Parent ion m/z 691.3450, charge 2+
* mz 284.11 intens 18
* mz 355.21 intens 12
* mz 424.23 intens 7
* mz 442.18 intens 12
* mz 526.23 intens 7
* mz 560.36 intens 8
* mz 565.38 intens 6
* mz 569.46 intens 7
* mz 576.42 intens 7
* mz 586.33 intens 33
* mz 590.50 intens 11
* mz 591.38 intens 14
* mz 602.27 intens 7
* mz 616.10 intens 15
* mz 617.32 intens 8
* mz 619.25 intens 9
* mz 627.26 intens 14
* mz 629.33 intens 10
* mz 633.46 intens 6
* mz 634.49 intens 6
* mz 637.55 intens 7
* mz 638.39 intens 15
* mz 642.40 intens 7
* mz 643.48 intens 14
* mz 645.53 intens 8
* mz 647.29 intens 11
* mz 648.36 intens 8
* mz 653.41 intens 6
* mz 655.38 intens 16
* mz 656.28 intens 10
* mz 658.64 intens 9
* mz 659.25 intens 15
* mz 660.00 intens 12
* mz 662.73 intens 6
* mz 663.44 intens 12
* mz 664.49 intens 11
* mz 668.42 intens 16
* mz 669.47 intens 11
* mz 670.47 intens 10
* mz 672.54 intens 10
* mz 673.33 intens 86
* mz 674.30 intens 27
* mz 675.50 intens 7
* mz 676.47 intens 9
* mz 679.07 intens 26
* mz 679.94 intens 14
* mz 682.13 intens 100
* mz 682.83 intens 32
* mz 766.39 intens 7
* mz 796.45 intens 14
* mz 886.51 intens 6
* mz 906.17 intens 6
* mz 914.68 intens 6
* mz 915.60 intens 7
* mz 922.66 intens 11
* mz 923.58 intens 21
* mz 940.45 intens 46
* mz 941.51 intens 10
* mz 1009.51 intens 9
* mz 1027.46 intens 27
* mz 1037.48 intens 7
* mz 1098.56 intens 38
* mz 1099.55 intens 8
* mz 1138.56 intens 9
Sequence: PWASPEQPGSPTK, highly likely
Mods: none | Monoisotopic mass: 1380.6674 Da | Error: +5.8 ppm | Bond coverage: 6 of 12 | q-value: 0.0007 | Observed mass: 1380.675 Da | Specificity: one end was not made by the enzyme | Order taken from the database: P1-W2, P5-E6, P8-S10, P11-K13
Assignments: 284.11 = b2, 355.21 = b3, 424.23 = b4-H2O, 442.18 = b4, 586.33 = y6, 668.42 = b6, 682.13 = p-H2O²⁺, 796.45 = b7, 940.45 = y9, 941.51 = y9+i, 1009.51 = y10-H2O or a10, 1027.46 = y10, 1037.48 = b10, 1098.56 = y11, 1099.55 = y11+i

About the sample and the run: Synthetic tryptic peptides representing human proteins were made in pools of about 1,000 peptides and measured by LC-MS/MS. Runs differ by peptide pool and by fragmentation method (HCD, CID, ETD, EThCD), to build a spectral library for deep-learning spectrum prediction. Conditions of this sample: run type: standard; material: synthetic tryptic peptide pool. Instrument and fragmentation method: Orbitrap Fusion ETD, CID. Fragment m/z values are accurate only to about 0.5. These are synthetic peptides, not a digest.